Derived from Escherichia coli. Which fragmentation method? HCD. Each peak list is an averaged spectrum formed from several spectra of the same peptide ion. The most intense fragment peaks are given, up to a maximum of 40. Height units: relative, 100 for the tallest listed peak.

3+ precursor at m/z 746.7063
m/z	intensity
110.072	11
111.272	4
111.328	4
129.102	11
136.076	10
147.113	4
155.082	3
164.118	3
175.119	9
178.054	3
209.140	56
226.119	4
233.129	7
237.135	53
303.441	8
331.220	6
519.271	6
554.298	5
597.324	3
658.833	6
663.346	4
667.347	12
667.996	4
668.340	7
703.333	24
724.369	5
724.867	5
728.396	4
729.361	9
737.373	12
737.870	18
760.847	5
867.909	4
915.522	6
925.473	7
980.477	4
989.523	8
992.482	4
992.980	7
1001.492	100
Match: HVPGITLDGTGRTNGQDVNMR, 0.90
PTMs: none
Elemental formula: C91H152N32O32S
Calculated monoisotopic mass: 2237.0971 Da
Share of listed intensity explained: 64%
Bond coverage: 6 of 20
Residues the ladder does not order: H1-V2, P3-I5, T6-L7, G9-D17, V18-M20
Peak assignments: 110.072 [immonium H]; 155.082 [int PG]; 175.119 [y1]; 209.140 [a2]; 237.135 [b2]; 519.271 [y4]; 597.324 [int PGITLD]; 667.996 [y19 3+]; 668.340 [y19 3+ M+1]; 703.333 [y13 2+]; 760.847 [y14 2+]; 867.909 [y16 2+]; 992.482 [y19-H2O 2+]; 992.980 [y19-NH3 2+]; 1001.492 [y19 2+]